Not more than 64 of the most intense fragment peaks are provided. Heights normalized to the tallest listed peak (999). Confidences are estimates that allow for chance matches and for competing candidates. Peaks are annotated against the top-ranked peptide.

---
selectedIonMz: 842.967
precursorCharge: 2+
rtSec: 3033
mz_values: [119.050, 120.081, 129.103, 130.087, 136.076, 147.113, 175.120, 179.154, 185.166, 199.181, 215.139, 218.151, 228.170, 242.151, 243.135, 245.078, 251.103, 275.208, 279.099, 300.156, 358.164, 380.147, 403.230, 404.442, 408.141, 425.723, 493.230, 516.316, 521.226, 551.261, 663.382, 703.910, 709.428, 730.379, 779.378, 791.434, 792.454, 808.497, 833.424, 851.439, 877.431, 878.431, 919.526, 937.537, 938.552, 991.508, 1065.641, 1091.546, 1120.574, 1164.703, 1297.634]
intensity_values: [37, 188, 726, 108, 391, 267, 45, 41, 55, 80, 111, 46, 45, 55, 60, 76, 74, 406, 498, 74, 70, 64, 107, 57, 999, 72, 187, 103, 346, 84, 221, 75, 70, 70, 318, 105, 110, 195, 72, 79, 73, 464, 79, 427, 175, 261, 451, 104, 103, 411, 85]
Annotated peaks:
147.113	y1 +K
275.208	y2 +K
709.428	y6
808.497	y7 +V
937.537	y8 +E
1065.641	y9 +K
1164.703	y10 +V
279.099	b2 +YD
408.141	b3 +E
521.226	b4 +I
877.431	b7 +VKE
1297.634	b11
129.103	y1-H2O
130.087	y1-NH3
919.526	y8-H2O
730.379	b6-H2O
251.103	a2
380.147	a3
493.230	a4
215.139	int. EI-CO
228.170	int. VK
243.135	int. EI
245.078	int. DE
358.164	int. DEI
120.081	imm(F)
136.076	imm(Y)
Rank 1: YDEIVKEVSSFIKK
How sure: 0.99
Modifications: none | Elemental formula: C78H125N17O24 | Theoretical neutral mass: 1683.9083 Da | Explained intensity: 69% | Bonds covered: 10 of 13 | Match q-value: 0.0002 | Precursor neutral mass: 1683.919 Da | Order taken from the database: Y1-D2, S9-F11

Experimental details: The sample was sourced from Dictyostelium discoideum. enzyme=trypsin. Recorded with HCD fragmentation (instrument: Q Exactive).